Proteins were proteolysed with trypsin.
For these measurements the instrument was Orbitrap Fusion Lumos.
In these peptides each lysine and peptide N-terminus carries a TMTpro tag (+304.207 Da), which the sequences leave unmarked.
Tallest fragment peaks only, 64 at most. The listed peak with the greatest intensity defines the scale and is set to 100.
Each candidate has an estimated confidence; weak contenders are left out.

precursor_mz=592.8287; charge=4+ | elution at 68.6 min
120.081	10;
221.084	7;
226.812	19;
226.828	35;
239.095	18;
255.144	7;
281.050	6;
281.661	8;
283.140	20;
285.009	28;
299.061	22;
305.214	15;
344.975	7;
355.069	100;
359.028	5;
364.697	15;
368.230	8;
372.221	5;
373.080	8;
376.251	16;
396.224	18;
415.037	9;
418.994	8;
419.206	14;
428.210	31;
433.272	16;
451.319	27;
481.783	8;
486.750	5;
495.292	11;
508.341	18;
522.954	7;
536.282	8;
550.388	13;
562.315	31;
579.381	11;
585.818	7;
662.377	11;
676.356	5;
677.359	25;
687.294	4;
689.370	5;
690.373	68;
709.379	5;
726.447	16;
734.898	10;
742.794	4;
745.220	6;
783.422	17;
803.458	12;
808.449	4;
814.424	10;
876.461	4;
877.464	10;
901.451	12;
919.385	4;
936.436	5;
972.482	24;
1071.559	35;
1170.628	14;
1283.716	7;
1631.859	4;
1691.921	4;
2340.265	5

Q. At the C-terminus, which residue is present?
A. Arginine, symbol R.

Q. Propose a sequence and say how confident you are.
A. AGEQIPGGALVVASHPEYIR 0.99

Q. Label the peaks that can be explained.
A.
| m/z | ion |
|---|---|
| 677.359 | y_5 |
| 814.424 | y_6 |
| 901.451 | y_7 |
| 972.482 | y_8 |
| 486.750 | y_8++ |
| 1071.559 | y_9 |
| 536.282 | y_9++ |
| 1170.628 | y_10 |
| 585.818 | y_10++ |
| 1283.716 | y_11 |
| 734.898 | y_14++ |
| 783.422 | y_15++ |
| 376.251 | b_1 |
| 433.272 | b_2 |
| 562.315 | b_3 |
| 690.373 | b_4 |
| 803.458 | b_5 |
| 1691.921 | b_15 |
| 662.377 | a_4 |
| 283.140 | int PGGA |
| 396.224 | int QIPG |
| 428.210 | int GEQI |
| 495.292 | int PGGALV |
| 305.214 | intact tag |